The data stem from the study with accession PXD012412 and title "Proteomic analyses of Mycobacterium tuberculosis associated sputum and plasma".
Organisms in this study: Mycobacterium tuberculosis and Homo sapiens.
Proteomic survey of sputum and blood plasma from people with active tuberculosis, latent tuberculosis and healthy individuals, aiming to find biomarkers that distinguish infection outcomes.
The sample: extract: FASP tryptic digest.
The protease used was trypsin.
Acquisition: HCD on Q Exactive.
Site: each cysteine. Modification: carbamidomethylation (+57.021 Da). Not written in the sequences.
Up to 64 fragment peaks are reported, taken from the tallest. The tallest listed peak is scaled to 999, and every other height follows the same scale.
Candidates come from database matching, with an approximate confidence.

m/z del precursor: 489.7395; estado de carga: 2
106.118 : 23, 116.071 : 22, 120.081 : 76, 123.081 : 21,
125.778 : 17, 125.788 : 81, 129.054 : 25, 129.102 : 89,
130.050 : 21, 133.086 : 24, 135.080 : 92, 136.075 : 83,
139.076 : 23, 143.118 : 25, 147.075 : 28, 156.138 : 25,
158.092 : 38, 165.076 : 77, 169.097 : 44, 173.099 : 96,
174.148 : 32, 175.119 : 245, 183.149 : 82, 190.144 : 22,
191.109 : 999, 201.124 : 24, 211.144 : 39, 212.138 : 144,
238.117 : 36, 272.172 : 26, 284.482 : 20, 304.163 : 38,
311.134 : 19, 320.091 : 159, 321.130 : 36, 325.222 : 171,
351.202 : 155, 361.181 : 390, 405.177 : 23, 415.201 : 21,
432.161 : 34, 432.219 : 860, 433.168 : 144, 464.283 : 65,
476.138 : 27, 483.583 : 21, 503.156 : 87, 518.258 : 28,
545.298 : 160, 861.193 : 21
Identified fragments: no ion series assigned
Candidates, best first: unassigned
Neutral mass: 977.464 Da